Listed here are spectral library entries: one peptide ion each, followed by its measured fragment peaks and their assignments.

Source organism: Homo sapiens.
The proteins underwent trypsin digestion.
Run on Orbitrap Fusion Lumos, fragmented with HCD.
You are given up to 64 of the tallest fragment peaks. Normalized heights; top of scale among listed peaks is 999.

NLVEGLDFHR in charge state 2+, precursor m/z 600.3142
110.071	21	Imm-H
120.081	25	Imm-F
129.102	37	?
136.076	21	?
141.102	18	?
147.113	19	?
155.118	39	?
169.133	24	?
171.113	21	internal-GL
175.119	89	y_1
178.243	38	?
180.102	34	?
183.113	68	?
185.165	39	internal-LV-CO
197.128	43	?
200.139	659	a_2
201.123	42	internal-VE-CO
213.159	22	internal-LV
228.134	404	b_2
229.118	49	internal-VE
268.165	19	?
282.181	19	?
286.139	25	internal-VEG
309.192	23	b_3-H2O
310.176	35	b_3-NH3
312.178	37	y_2
326.171	54	?
327.202	258	b_3
330.129	32	?
372.693	21	y_6^2
413.166	19	?
428.209	43	y_7-H2O^2
437.214	33	y_7^2
454.229	21	?
455.213	72	?
456.245	18	b_4
459.246	158	y_3
468.738	21	?
486.748	98	y_8^2
491.740	20	?
512.793	18	?
513.294	21	?
526.250	45	?
543.290	27	y_9^2
548.282	48	?
574.273	111	y_4
584.809	21	?
591.798	18	parent-NH3^2
637.352	23	?
662.868	23	?
678.883	39	?
687.356	57	y_5
735.424	48	?
744.378	521	y_6
799.472	19	?
829.476	21	?
855.409	136	y_7-H2O
873.420	999	y_7
883.404	42	?
955.463	19	y_8-NH3
972.488	848	y_8
982.473	30	?
1025.580	22	?
1095.556	48	?
Estimated probability: 99%

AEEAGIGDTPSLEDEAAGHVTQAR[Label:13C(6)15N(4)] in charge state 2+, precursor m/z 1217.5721
173.092	52	a_2
178.244	46	?
185.127	101	y_1
201.087	138	b_2
256.164	92	y_2
258.108	43	internal-EAG
311.135	41	?
325.187	49	?
330.129	160	b_3
353.182	46	?
384.223	90	y_3
401.166	52	b_4
440.177	50	b_5-H2O
444.209	44	?
458.188	252	b_5
469.229	40	?
485.270	318	y_4
526.250	48	?
543.277	143	a_6
571.272	148	b_6
584.339	194	y_5
721.397	123	y_6
743.321	73	b_8
778.419	311	y_7
795.890	126	y_15^2
796.391	233	y_15^2 iso1
826.357	67	b_9-H2O
844.368	103	b_9
846.414	113	y_16^2
846.915	207	y_16^2 iso1
849.456	227	y_8
920.493	193	y_9
923.934	44	?
932.438	75	y_18^2
932.939	216	?
989.482	106	?
1008.987	49	y_20-NH3^2
1017.490	44	y_20^2
1017.991	196	?
1044.505	49	y_21-NH3^2
1049.535	242	y_10
1053.510	192	?
1109.027	82	y_22-NH3^2
1118.031	114	?
1164.562	216	y_11
1200.060	83	?
1209.066	408	parent-NH3^2
1293.604	224	y_12
1406.687	88	y_13
1407.688	102	y_13 iso1
1493.718	70	y_14
1494.722	102	y_14 iso1
1573.759	65	y_15-NH3
1590.772	698	y_15
1591.774	999	y_15 iso1
1691.819	150	y_16
1692.821	317	?
1806.845	49	y_17
1807.847	110	?
1846.855	56	y_18-NH3
1851.805	52	?
1863.867	195	y_18
1864.870	479	?
1950.870	58	?
Estimated probability: 99%